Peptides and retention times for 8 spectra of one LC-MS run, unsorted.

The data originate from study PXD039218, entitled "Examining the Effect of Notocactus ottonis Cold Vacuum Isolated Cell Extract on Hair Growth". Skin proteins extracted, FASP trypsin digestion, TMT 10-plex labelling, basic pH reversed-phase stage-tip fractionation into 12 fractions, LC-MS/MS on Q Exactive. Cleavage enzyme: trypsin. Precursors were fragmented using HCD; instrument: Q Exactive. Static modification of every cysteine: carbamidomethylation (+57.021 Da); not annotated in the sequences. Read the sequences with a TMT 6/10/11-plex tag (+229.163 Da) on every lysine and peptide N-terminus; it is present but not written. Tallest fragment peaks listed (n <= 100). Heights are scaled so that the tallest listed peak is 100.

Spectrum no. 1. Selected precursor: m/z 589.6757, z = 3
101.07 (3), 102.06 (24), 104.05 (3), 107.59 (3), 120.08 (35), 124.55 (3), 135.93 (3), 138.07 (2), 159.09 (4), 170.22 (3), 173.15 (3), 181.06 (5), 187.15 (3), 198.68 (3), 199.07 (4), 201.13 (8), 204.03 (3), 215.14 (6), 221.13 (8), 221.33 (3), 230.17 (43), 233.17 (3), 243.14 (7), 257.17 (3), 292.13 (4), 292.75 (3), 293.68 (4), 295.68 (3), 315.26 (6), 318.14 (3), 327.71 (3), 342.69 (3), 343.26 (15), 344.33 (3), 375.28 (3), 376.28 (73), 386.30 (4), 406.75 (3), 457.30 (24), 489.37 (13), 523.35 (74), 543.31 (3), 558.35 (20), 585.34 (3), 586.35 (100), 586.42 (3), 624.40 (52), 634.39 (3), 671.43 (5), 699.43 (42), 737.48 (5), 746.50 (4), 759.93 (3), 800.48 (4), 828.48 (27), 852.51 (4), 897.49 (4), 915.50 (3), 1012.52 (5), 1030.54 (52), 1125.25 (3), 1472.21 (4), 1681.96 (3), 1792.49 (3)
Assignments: 376.28 -> y1, 523.35 -> y2, 624.40 -> y3, 737.48 -> y4, 852.51 -> y5, 343.26 -> b1, 457.30 -> b2, 586.35 -> b3, 699.43 -> b4, 828.48 -> b5, 915.50 -> b6, 1030.54 -> b7, 897.49 -> b6-H2O, 1012.52 -> b7-H2O, 315.26 -> a1, 558.35 -> a3, 671.43 -> a4, 800.48 -> a5, 187.15 -> int. LT-CO, 215.14 -> int. LT, 243.14 -> int. EL, 102.06 -> imm E, 120.08 -> imm F, 230.17 -> tag ion
Candidate peptides:
* LNELESDLTFK - 0.99
Recorded at 88.1 min

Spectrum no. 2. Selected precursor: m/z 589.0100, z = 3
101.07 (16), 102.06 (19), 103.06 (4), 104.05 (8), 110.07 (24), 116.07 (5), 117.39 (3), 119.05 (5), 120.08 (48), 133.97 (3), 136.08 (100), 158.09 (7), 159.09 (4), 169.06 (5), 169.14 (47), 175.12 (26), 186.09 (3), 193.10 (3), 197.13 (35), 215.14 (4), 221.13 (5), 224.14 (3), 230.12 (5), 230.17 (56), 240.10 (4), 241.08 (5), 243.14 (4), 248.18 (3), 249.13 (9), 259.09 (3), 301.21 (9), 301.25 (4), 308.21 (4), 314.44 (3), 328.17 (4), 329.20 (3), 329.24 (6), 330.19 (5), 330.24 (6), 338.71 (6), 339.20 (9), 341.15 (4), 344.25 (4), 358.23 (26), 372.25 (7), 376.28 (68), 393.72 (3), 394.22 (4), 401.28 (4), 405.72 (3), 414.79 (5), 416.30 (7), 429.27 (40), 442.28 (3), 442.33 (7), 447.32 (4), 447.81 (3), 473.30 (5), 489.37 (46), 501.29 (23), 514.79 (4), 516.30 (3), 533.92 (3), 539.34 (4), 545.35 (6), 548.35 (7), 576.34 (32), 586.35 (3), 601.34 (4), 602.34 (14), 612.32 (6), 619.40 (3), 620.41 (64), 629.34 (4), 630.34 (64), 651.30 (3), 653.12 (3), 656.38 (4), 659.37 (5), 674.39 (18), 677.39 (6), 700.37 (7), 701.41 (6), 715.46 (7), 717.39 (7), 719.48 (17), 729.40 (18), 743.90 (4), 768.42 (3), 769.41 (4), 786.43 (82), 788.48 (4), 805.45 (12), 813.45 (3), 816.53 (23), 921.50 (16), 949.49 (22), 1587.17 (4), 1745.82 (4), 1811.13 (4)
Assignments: 376.28 -> y1, 489.37 -> y2, 620.41 -> y3, 719.48 -> y4, 816.53 -> y5, 301.21 -> b1, 372.25 -> b2, 501.29 -> b3, 630.34 -> b4, 729.40 -> b5, 786.43 -> b6, 949.49 -> b7, 612.32 -> b4-H2O, 768.42 -> b6-H2O, 344.25 -> a2, 473.30 -> a3, 602.34 -> a4, 701.41 -> a5, 921.50 -> a7, 169.14 -> int. PV-CO, 197.13 -> int. PV, 241.08 -> int. EE-H2O, 259.09 -> int. EE, 328.17 -> int. PVM, 102.06 -> imm E, 104.05 -> imm M, 136.08 -> imm Y, 230.17 -> tag ion
Candidate peptides:
* AAEEVGYPVMIK - 0.99
Recorded at 66.4 min

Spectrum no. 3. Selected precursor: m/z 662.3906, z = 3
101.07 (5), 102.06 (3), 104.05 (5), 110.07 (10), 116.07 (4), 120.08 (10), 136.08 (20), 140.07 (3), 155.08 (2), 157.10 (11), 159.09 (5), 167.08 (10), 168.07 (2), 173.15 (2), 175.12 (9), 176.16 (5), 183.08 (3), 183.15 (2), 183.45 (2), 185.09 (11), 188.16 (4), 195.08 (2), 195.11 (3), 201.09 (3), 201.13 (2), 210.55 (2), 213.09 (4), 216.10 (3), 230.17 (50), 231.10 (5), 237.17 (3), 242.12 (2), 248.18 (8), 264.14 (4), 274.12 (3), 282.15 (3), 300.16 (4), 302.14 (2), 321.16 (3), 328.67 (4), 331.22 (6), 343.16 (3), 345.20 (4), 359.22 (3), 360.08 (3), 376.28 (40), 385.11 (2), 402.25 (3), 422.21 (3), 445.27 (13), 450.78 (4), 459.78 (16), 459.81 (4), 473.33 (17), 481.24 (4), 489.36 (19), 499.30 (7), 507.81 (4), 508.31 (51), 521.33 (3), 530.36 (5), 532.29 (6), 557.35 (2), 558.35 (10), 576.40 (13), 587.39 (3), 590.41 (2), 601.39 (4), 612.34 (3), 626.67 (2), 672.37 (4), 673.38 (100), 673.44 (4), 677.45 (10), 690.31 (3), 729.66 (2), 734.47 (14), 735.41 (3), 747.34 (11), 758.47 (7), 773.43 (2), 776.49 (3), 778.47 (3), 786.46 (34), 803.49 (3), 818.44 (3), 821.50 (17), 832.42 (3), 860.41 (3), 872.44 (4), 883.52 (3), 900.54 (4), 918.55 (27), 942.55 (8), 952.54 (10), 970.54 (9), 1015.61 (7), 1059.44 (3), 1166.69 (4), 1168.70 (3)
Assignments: 376.28 -> y1, 489.36 -> y2, 576.40 -> y3, 677.45 -> y4, 734.47 -> y5, 821.50 -> y6, 918.55 -> y7, 459.78 -> y7++, 1015.61 -> y8, 508.31 -> y8++, 331.22 -> b1, 445.27 -> b3, 558.35 -> b4, 673.38 -> b5, 786.46 -> b6, 883.52 -> b7, 970.54 -> b8, 803.49 -> y6-H2O, 402.25 -> y6-H2O++, 900.54 -> y7-H2O, 450.78 -> y7-H2O++, 499.30 -> y8-H2O++, 952.54 -> b8-H2O, 530.36 -> a4, 758.47 -> a6, 942.55 -> a8, 157.10 -> int. PS-CO, 167.08 -> int. PS-H2O, 185.09 -> int. PS, 195.11 -> int. PP, 201.13 -> int. SL, 242.12 -> int. PSG, 264.14 -> int. PSP-H2O, 282.15 -> int. PSP, 343.16 -> int. GGLD, 230.17 -> tag ion
Candidate peptides:
* TGGLDLPSPPSGTSLK - 0.99
Recorded at 68.0 min

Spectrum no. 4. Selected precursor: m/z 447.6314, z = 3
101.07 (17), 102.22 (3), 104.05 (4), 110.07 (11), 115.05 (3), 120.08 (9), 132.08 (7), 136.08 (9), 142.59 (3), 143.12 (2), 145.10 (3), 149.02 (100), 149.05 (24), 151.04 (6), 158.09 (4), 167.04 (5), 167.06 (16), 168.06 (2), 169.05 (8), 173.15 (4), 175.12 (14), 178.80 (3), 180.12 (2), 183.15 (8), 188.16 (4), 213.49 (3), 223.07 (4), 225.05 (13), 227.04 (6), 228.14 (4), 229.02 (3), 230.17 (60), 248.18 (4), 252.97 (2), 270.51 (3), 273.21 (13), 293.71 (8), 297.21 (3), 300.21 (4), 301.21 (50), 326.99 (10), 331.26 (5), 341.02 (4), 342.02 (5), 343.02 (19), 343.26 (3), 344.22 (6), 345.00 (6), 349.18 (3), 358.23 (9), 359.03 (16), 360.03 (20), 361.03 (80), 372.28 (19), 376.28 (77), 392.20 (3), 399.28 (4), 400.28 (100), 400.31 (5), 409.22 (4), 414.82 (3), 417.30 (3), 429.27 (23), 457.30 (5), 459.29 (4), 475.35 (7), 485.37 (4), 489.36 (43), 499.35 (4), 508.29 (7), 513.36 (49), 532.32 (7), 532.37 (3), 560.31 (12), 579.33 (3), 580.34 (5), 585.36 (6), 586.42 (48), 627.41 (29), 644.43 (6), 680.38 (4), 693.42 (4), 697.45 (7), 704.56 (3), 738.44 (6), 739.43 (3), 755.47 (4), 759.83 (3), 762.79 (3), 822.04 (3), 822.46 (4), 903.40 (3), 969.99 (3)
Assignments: 376.28 -> y1, 489.36 -> y2, 586.42 -> y3, 293.71 -> y3++, 301.21 -> b1, 400.28 -> b2, 513.36 -> b3, 627.41 -> b4, 755.47 -> b5, 697.45 -> y4-NH3, 738.44 -> b5-NH3, 273.21 -> a1, 372.28 -> a2, 485.37 -> a3, 101.07 -> imm Q, 230.17 -> tag ion
Candidate peptides:
* AVLNQPLK - 0.99
Recorded at 45.9 min

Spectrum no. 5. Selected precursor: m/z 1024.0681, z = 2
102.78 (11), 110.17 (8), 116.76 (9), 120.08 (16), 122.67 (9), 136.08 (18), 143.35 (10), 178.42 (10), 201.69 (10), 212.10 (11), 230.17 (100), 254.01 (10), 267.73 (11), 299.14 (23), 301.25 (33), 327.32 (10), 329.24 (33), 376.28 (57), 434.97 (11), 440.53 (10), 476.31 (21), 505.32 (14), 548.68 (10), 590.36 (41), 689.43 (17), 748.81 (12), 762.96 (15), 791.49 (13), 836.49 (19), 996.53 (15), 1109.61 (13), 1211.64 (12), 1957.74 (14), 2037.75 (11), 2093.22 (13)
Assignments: 376.28 -> y1, 505.32 -> y2, 1211.64 -> y8, 329.24 -> b1, 476.31 -> b2, 590.36 -> b3, 689.43 -> b4, 836.49 -> b5, 996.53 -> b6, 1109.61 -> b7, 301.25 -> a1, 120.08 -> imm F, 136.08 -> imm Y, 230.17 -> tag ion
Candidate peptides:
* VFNVFCLYGNVEK - 0.99
Recorded at 101.6 min

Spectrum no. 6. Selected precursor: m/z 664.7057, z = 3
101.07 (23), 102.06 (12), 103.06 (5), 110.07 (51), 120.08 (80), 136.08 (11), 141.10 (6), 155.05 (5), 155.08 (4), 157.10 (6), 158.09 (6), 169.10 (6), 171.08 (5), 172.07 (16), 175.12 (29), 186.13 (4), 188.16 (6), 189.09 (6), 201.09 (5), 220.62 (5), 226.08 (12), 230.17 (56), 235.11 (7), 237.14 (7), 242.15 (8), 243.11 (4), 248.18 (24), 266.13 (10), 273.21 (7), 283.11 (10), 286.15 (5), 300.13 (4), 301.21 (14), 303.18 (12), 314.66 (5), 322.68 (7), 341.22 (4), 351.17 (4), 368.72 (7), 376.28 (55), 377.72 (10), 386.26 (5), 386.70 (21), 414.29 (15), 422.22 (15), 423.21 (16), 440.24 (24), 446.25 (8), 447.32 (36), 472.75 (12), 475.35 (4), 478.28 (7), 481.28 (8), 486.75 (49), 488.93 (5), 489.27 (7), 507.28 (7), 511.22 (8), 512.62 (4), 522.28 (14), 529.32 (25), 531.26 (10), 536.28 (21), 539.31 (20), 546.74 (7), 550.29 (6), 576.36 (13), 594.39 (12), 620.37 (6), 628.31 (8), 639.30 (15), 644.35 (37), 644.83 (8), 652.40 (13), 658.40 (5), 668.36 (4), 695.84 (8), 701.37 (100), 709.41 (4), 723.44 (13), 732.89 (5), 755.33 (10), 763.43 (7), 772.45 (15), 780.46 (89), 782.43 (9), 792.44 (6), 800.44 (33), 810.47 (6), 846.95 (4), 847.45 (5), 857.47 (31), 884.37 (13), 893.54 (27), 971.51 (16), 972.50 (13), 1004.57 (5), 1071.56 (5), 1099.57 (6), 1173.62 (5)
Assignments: 175.12 -> y1, 303.18 -> y2, 440.24 -> y3, 220.62 -> y3++, 539.31 -> y4, 652.40 -> y5, 723.44 -> y6, 780.46 -> y7, 893.54 -> y8, 301.21 -> b1, 414.29 -> b2, 529.32 -> b3, 644.35 -> b4, 701.37 -> b5, 800.44 -> b6, 857.47 -> b7, 971.51 -> b8, 1099.57 -> b9, 158.09 -> y1-NH3, 286.15 -> y2-NH3, 423.21 -> y3-NH3, 522.28 -> y4-NH3, 763.43 -> y7-NH3, 1004.57 -> y9-NH3, 782.43 -> b6-H2O, 273.21 -> a1, 772.45 -> a6, 157.10 -> int. GV, 172.07 -> int. GN, 237.14 -> int. VH, 242.15 -> int. QL, 243.11 -> int. NQ, 266.13 -> int. HQ, 300.13 -> int. GNQ, 341.22 -> int. GALV, 478.28 -> int. LVHQ, 101.07 -> imm Q, 110.07 -> imm H, 230.17 -> tag ion
Candidate peptides:
* ALDDGVGNQLGALVHQR - 0.99
Recorded at 61.6 min

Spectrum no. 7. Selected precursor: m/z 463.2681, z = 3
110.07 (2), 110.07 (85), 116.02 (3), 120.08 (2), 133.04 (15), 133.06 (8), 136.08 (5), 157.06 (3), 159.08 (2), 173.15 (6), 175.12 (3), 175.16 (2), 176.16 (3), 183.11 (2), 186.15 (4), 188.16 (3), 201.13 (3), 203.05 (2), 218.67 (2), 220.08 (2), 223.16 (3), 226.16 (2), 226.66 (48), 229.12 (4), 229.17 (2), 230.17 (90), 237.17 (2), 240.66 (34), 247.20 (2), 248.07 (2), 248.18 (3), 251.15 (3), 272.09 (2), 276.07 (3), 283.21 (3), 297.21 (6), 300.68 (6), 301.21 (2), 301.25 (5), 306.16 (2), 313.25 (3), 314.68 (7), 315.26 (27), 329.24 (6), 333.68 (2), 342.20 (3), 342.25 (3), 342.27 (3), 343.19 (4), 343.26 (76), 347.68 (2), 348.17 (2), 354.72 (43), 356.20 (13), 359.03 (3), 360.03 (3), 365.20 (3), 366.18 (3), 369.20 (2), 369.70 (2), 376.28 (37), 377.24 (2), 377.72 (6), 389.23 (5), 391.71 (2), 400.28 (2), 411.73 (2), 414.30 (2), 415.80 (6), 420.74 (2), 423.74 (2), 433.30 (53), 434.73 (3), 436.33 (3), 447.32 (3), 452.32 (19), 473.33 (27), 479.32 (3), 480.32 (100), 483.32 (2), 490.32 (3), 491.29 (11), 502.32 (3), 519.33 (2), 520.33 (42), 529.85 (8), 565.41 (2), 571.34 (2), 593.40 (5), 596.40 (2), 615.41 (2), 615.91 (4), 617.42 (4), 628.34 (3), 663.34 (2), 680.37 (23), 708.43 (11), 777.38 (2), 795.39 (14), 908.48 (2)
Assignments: 376.28 -> y1, 433.30 -> y2, 520.33 -> y3, 680.37 -> y4, 795.39 -> y5, 908.48 -> y6, 343.26 -> b1, 480.32 -> b2, 240.66 -> b2++, 593.40 -> b3, 297.21 -> b3++, 708.43 -> b4, 354.72 -> b4++, 434.73 -> b5++, 502.32 -> y3-H2O, 663.34 -> y4-NH3, 777.38 -> y5-H2O, 315.26 -> a1, 452.32 -> a2, 565.41 -> a3, 201.13 -> int. LD-CO, 220.08 -> int. CS-CO, 223.16 -> int. HL-CO, 229.12 -> int. LD, 248.07 -> int. CS, 251.15 -> int. HL, 276.07 -> int. DC, 366.18 -> int. HLD, 110.07 -> imm H, 133.04 -> imm C(cam), 230.17 -> tag ion
Candidate peptides:
* IHLDCSGK - 0.99
Recorded at 30.4 min

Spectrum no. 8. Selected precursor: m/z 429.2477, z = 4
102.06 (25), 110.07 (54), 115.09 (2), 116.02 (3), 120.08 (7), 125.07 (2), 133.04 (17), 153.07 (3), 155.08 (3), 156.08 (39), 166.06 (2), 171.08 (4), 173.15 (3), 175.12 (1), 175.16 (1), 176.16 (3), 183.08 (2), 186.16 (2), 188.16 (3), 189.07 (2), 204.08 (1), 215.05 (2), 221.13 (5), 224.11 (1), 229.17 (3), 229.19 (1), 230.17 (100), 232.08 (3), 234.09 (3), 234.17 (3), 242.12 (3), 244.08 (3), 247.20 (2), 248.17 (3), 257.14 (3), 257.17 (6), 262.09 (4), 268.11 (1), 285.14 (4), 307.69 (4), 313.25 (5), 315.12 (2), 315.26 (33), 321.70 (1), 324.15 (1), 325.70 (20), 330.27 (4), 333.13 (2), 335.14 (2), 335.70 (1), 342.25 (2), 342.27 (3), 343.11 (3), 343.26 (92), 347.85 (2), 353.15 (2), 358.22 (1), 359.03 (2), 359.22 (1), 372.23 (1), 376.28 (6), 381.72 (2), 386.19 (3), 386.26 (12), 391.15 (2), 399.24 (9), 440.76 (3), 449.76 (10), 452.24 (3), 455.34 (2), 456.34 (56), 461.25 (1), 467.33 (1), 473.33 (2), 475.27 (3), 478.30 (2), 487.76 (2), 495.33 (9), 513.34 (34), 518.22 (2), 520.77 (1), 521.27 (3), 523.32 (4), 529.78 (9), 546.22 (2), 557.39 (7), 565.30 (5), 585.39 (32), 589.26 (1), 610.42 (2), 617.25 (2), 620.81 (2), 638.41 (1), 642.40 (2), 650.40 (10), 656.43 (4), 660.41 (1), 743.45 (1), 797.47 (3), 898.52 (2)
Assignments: 156.08 -> y1, 513.34 -> y2, 257.17 -> y2++, 650.40 -> y3, 325.70 -> y3++, 797.47 -> y4, 399.24 -> y4++, 898.52 -> y5, 449.76 -> y5++, 529.78 -> y6++, 565.30 -> y7++, 343.26 -> b1, 456.34 -> b2, 585.39 -> b3, 656.43 -> b4, 495.33 -> y2-H2O, 440.76 -> y5-H2O++, 520.77 -> y6-H2O++, 521.27 -> y6-NH3++, 620.81 -> y8-H2O++, 638.41 -> b4-H2O, 315.26 -> a1, 557.39 -> a3, 204.08 -> int. AC-CO, 232.08 -> int. AC, 234.09 -> int. CT-CO, 244.08 -> int. CT-H2O, 257.14 -> int. FH-CO, 262.09 -> int. CT, 285.14 -> int. FH, 315.12 -> int. ACT-H2O, 333.13 -> int. ACT, 386.19 -> int. TFH, 546.22 -> int. CTFH, 642.40 -> int. FHK, 743.45 -> int. TFHK, 102.06 -> imm E, 110.07 -> imm H, 120.08 -> imm F, 133.04 -> imm C(cam), 230.17 -> tag ion
Candidate peptides:
* LLEACTFHKH - 0.99
Recorded at 35.7 min